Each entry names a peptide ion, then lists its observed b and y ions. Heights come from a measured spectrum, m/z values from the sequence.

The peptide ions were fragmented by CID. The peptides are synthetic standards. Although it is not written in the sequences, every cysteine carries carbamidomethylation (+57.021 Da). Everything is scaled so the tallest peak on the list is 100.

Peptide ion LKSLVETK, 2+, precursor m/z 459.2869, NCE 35
242.19 17 b2
248.16 17 y2
329.22 2 b3
377.20 3 y3
402.74 14 y7++
442.30 3 b4
476.27 4 y4
541.37 3 b5
589.36 8 y5
670.41 16 b6
676.39 100 y6
771.46 2 b7
804.48 2 y7

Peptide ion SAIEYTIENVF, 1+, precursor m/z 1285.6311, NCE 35
778.40 2 b7
907.44 3 b8
1014.48 1 y8
1021.48 7 b9
1120.55 100 b10

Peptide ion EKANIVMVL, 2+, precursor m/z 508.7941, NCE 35
231.17 33 y2
258.14 2 b2
329.18 1 b3
362.21 27 y3
393.71 10 b7++
443.22 100 b4
444.27 2 y8++
461.28 26 y4
556.31 15 b5
574.36 3 y5
655.38 18 b6
688.41 1 y6
759.44 4 y7
786.42 33 b7
885.49 34 b8

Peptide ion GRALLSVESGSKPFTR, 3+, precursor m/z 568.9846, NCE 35
175.12 2 y1
199.63 4 b4++
214.13 1 b2
260.65 2 y4++
276.17 2 y2
285.17 1 b3
324.70 6 y5++
368.21 2 y6++
396.72 5 y7++
398.25 2 b4
413.74 2 b8++
423.24 7 y3
440.24 53 y8++
457.26 2 b9++
485.77 2 b10++
504.76 7 y9++
511.34 11 b5
520.29 100 y4
529.29 2 b11++
554.29 10 y10++
593.33 2 b12++
597.81 4 y11++
598.37 17 b6
641.86 3 b13++
648.38 10 y5
654.35 6 y12++
697.44 30 b7
710.89 3 y13++
715.39 2 b14++
735.41 11 y6
746.41 12 y14++
765.92 2 b15++
792.44 17 y7
826.48 47 b8
879.47 21 y8
913.51 7 b9
970.53 7 b10
1008.51 8 y9
1057.56 15 b11
1185.66 1 b12

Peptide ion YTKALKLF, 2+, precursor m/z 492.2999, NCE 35
166.09 27 y1
265.12 28 b2
279.17 38 y2
353.22 4 b6++
360.24 55 y6++
393.21 11 b3
407.27 21 y3
409.76 100 b7++
410.77 35 y7++
464.25 23 b4
520.35 20 y4
577.33 33 b5
591.39 52 y5
705.43 40 b6
719.48 73 y6
818.51 39 b7
820.53 12 y7

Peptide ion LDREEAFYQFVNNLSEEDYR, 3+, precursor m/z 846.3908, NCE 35
291.63 4 y4++
338.18 24 y2
431.21 2 b7++
453.21 8 y3
512.74 2 b8++
513.23 4 y8++
514.26 2 b4
570.25 7 y9++
576.77 12 b9++
582.25 19 y4
619.79 5 y10++
643.30 7 b5
650.30 37 b10++
693.32 8 y11++
699.84 41 b11++
711.29 22 y5
714.34 7 b6
756.86 24 b12++
798.33 100 y6
813.88 30 b13++
838.88 4 y13++
861.41 30 b7
870.42 71 b14++
911.41 27 y7
912.42 14 y14++
913.94 12 b15++
947.93 2 y15++
978.46 21 b16++
1024.47 12 b8
1025.45 27 y8
1042.98 15 b17++
1100.50 36 b18++
1139.50 56 y9
1152.53 14 b9
1155.03 3 y18++
1182.03 10 b19++
1238.56 15 y10
1299.60 8 b10
1385.63 8 y11
1398.67 8 b11
1512.71 1 b12
1513.69 2 y12

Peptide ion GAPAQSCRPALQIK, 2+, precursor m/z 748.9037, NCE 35
260.20 3 y2
297.16 6 b4
388.26 2 y3
501.34 3 y4
555.28 11 b11++
600.83 4 y10++
619.31 14 b12++
669.43 9 y6
675.85 18 b13++
684.87 100 y12++
720.39 2 y13++
825.53 3 y7
828.38 11 b8
985.56 4 y8
996.47 4 b10
1072.59 10 y9
1109.55 12 b11
1200.65 3 y10
1237.61 10 b12
1271.69 2 y11
1350.69 6 b13
1368.74 2 y12

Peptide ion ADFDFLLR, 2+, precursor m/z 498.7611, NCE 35
175.12 15 y1
187.07 24 b2
274.68 1 y4++
288.20 33 y2
334.14 14 b3
401.29 42 y3
405.73 67 y6++
449.17 24 b4
463.24 10 y7++
548.36 67 y4
596.24 24 b5
663.38 59 y5
709.32 23 b6
810.45 100 y6
822.40 21 b7
925.48 4 y7

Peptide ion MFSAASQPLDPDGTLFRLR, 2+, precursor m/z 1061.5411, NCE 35
366.15 1 b3
437.19 3 b4
508.22 5 b5
537.81 14 y9++
595.25 4 b6
700.39 3 y12++
704.46 1 y5
723.31 27 b7
805.50 2 y6
807.93 2 y14++
820.37 6 b8
843.45 1 y15++
862.53 100 y7
878.97 1 y16++
917.94 2 b17++
922.49 2 y17++
933.45 4 b9
977.55 2 y8
996.02 4 y18++
1048.48 34 b10
1074.61 89 y9
1189.63 1 y10
1260.56 12 b12
1399.77 2 y12
1947.96 3 b18